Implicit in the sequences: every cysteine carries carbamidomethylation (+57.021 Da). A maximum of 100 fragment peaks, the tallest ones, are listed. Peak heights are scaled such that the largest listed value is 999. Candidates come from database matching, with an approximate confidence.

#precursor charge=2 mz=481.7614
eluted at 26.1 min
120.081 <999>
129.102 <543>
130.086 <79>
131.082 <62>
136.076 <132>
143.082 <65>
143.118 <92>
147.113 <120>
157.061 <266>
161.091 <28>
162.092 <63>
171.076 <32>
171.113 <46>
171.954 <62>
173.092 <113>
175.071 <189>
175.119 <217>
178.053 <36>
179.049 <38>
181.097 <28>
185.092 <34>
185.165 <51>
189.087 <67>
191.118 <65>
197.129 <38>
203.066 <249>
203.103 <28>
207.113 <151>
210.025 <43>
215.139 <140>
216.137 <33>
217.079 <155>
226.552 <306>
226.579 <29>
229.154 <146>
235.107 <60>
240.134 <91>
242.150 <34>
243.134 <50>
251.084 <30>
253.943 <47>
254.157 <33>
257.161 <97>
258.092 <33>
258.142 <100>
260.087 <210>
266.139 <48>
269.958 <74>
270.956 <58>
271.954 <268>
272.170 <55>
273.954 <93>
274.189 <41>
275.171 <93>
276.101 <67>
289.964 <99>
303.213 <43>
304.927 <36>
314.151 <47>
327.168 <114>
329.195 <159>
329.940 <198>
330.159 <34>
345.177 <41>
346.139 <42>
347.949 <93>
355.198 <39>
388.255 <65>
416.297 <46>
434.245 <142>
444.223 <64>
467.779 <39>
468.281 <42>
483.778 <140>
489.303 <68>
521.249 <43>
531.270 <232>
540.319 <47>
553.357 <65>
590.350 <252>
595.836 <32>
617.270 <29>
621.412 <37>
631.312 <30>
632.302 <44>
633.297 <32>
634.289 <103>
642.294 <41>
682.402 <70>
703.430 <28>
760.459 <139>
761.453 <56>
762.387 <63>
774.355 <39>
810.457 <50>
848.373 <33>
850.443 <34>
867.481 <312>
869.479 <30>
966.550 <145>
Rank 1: SDGLTTIQK
ID confidence: confident, 99%
Lower-ranked matches: n/a
Mods: none
Mass error: +0.2 ppm
Matched intensity: 23%
Backbone bonds with an ion: 7 of 8
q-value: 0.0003
From protein: FlgD Ig-like domain-containing protein (CBS1_07810, A0ABX5QTQ2)
Residues: 281-289
Protein's organism: Fervidobacterium changbaicum
Neutral mass: 961.508 Da
Cleavage: one end was not made by the enzyme
Order taken from the database: S1-D2
Fragment matches:
* 129.102 = y1-H2O
* 590.350 = y5
* 203.066 = b2
* 260.087 = b3
* 175.071 = a2
* 760.459 = y7
* 147.113 = y1
* 258.142 = y2-NH3
* 257.161 = y2-H2O
* 275.171 = y2
* 130.086 = y1-NH3
* 489.303 = y4
* 388.255 = y3
* 703.430 = y6

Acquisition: Species: Fervidobacterium changbaicum. Sample conditions: strain: CBS-1; genome: CP026721. Proteolysis was carried out with trypsin. Data acquired on Orbitrap Exploris 480.